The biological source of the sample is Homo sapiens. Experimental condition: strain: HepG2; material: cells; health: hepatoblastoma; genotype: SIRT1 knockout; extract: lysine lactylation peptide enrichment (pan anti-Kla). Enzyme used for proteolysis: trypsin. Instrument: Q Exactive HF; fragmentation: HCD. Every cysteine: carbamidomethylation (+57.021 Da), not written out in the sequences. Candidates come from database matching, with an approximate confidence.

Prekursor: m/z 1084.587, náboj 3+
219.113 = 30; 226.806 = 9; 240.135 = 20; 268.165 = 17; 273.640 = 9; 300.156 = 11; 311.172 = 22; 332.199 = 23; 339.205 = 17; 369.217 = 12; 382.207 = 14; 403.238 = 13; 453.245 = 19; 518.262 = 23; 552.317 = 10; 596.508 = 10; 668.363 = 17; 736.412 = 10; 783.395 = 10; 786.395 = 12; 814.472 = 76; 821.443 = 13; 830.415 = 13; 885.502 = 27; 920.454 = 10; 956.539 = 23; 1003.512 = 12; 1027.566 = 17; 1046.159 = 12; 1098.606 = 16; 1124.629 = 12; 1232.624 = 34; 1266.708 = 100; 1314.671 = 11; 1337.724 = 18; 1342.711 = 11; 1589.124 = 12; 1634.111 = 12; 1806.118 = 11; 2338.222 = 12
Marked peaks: 814.472 y7; 885.502 y8 +A; 956.539 y9 +A; 1027.566 y10 +A; 1098.606 y11 +A; 1266.708 y13 +PA; 1337.724 y14 +A; 219.113 b2 +AF; 332.199 b3 +L; 403.238 b4 +A; 518.262 b5 +D; 920.454 b9; 1232.624 b13; 240.135 internal AAP; 268.165 internal APV; 300.156 internal LAD; 311.172 internal AAAP; 339.205 internal AAPV; 369.217 internal PAK[Lactyl]; 382.207 internal PAAAA; 453.245 internal PAAAAA; 668.363 internal PAK[Lactyl]VEA
Candidate sequences:
1) AFLADPSAFVAAAPVAAATTAAPAAAAAPAK[Lactyl]VEAK | 30%
2) AFLADPSAFVAAAPVAAATTAAPAAAAAPAKVEAK[Lactyl] | 10%
3) other | 60%
Too few site-determining ions to place the modification firmly.
Neutral mass: 3250.739 Da